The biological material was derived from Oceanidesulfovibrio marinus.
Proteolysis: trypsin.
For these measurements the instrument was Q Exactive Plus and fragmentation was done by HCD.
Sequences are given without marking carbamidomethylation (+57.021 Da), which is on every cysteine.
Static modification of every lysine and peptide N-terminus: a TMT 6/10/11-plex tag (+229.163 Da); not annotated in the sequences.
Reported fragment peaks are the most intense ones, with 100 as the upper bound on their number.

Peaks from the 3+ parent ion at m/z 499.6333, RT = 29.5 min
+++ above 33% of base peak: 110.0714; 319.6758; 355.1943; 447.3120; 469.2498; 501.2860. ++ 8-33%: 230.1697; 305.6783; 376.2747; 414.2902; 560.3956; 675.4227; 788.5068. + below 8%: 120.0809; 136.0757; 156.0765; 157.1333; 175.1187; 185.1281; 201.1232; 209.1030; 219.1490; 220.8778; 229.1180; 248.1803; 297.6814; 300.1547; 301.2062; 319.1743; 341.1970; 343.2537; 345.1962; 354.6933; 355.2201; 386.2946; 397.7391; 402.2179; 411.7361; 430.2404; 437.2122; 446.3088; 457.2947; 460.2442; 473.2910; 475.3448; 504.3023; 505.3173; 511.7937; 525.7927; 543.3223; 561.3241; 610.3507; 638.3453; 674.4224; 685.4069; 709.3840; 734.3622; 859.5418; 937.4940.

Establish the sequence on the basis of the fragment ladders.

The precursor ion (m/z 499.6333, charge 3+) has a neutral mass of 1495.878 Da.

y series read C-terminus first; origin at water plus a proton (19.018):
y1 376.2747: +357.2569 = K(+229.16)
y2 447.3120: +71.0373 = A
y3 560.3956: +113.0836 = L/I
y4 675.4227: +115.0271 = D
y5 788.5068: +113.0841 = L/I
y6 859.5418: +71.0350 = A
The whole peptide (MH+) lies 637.34 above the last y ion, matching residues not identified by this step

b series, read from the N-terminus, beginning at a proton (1.007):
b1 345.1962: +344.1889 = maybe D, after taking off the terminal +229.16
b2 402.2179: +57.0217 = G
b3 501.2860: +99.0681 = V
b4 638.3453: +137.0593 = H
b5 709.3840: +71.0387 = A
b7 937.4940: +228.1100 = a gap consistent with D + L/I, or E + V, or M + P
The last b ion falls 541.38 short of MH+ minus water, which corresponds to residues not identified by this step

Reading, N- to C-terminus: (344.1889 Da)GVHALDLAK (unresolved stretches are given as masses). Mass does not tell L from I, so L stands for either.

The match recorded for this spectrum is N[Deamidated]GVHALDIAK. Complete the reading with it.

[TMT6plex]-N[Deamidated] weighs 344.190, for the gap of 344.1889.
Calculated mass 1495.876 Da; observed 1495.878 Da.

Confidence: 0.99
What each peak is: 376.2747 is y1, 447.3120 is y2, 560.3956 is y3, 675.4227 is y4, 788.5068 is y5, 859.5418 is y6, 345.1962 is b1, 402.2179 is b2, 501.2860 is b3, 638.3453 is b4, 319.6758 is b4 2+, 709.3840 is b5, 355.1943 is b5 2+, 411.7361 is b6 2+, 937.4940 is b7, 469.2498 is b7 2+, 525.7927 is b8 2+, 460.2442 is b7-H2O 2+, 473.2910 is a3, 610.3507 is a4, 157.1333 is AL-CO internal, 185.1281 is AL internal, 201.1232 is LD-CO internal, 209.1030 is HA internal, 229.1180 is LD internal, 300.1547 is ALD internal, 437.2122 is HALD internal, 110.0714 is H immonium, 230.1697 is tag ion